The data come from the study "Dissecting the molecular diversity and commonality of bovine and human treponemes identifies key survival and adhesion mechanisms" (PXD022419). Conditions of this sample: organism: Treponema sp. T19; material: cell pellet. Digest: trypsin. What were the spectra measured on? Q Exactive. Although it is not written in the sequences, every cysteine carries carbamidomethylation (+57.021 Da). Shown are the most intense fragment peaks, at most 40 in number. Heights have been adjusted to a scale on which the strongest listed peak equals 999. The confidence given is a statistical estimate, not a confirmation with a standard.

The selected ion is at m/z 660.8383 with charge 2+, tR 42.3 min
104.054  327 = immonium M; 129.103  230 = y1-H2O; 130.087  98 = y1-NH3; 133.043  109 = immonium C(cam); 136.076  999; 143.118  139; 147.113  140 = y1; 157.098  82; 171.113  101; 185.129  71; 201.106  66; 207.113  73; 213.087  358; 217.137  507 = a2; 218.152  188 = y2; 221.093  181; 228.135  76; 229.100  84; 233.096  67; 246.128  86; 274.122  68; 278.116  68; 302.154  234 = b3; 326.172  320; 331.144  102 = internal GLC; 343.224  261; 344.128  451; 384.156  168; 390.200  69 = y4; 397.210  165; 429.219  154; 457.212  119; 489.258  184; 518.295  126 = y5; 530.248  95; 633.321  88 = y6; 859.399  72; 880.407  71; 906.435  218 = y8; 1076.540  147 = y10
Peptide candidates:
#1 MLGLCLDKGDAK (confidence 0.99)
Mass error: +3.3 ppm; Intensity explained: 36%; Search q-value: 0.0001; Protein: Flavodoxin (HMPREF9195_00100, A0AA87TG06); Position in protein: 135-146; Measured neutral mass: 1319.662 Da